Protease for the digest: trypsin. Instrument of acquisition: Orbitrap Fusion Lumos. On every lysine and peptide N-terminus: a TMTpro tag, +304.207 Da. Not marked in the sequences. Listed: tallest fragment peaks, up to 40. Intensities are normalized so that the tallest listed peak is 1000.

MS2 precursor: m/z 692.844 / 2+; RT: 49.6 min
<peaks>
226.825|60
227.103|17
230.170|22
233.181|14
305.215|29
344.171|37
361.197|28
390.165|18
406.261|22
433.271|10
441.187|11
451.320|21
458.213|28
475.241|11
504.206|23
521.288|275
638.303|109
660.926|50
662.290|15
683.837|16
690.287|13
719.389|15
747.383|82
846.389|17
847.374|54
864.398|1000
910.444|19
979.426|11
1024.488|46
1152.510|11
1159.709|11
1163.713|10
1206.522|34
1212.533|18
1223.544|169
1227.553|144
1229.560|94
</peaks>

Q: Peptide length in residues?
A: Length: 8 residues.

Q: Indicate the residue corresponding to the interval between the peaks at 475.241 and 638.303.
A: The observed gap, 163.062, agrees with the residue mass of tyrosine (Y), 163.063.

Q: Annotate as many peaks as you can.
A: 361.197 -> y2, 475.241 -> y3, 638.303 -> y4, 864.398 -> y6, 979.426 -> y7, 406.261 -> b1, 521.288 -> b2, 747.383 -> b4, 910.444 -> b5, 1024.488 -> b6, 344.171 -> y2-NH3, 458.213 -> y3-NH3, 846.389 -> y6-H2O, 847.374 -> y6-NH3, 719.389 -> a4, 683.837 -> prec-H2O++, 227.103 -> internal PE, 390.165 -> internal PEY, 504.206 -> internal PEYN, 690.287 -> internal PEYNW, 305.215 -> intact tag

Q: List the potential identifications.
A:
#1 TDPEYNWR [confident, 99%]

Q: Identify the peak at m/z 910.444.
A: The peak at m/z 910.444 belongs to b5, i.e. the first 5 residues (TDPEY), charge 1+.